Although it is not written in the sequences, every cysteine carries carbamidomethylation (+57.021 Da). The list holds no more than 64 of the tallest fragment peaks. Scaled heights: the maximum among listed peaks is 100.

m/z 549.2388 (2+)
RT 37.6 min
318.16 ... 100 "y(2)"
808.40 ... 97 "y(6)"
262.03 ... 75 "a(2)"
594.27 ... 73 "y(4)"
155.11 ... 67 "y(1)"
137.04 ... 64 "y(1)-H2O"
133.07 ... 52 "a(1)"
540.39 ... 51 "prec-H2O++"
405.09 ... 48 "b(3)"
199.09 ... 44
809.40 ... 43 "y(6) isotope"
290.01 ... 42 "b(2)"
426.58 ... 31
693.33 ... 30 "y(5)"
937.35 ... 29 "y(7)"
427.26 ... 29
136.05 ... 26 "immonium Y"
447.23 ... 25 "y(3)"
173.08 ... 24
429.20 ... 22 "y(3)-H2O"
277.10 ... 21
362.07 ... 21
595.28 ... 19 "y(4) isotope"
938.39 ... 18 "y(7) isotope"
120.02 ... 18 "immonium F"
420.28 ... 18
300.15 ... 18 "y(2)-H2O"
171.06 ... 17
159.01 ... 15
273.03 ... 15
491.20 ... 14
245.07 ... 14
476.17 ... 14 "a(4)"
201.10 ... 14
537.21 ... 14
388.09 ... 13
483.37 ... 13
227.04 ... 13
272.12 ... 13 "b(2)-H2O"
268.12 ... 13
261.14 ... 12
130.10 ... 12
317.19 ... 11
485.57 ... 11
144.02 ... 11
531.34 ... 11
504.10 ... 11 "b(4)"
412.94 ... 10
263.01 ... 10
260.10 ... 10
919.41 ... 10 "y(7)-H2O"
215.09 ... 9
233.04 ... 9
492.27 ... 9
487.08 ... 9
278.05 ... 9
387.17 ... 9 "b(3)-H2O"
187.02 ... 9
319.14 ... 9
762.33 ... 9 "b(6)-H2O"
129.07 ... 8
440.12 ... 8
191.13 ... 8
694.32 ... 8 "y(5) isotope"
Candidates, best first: {"CEDVFEYK(+8)": "99%"}
Calculated monoisotopic mass: 1096.4627 Da | Explained intensity: 65% | Bonds covered: 7 of 7 | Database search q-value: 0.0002 | Protein's organism: Saccharomyces cerevisiae | Neutral mass: 1096.463 Da | Order not shown by the fragments: none

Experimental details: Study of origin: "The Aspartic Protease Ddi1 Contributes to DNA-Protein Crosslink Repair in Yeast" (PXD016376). Sample: Saccharomyces cerevisiae. Conditions of this sample: material: chromatin fraction. Enzyme used for proteolysis: trypsin. Precursors were fragmented using HCD; instrument: Orbitrap Fusion. Fragment tolerance: 0.5 m/z.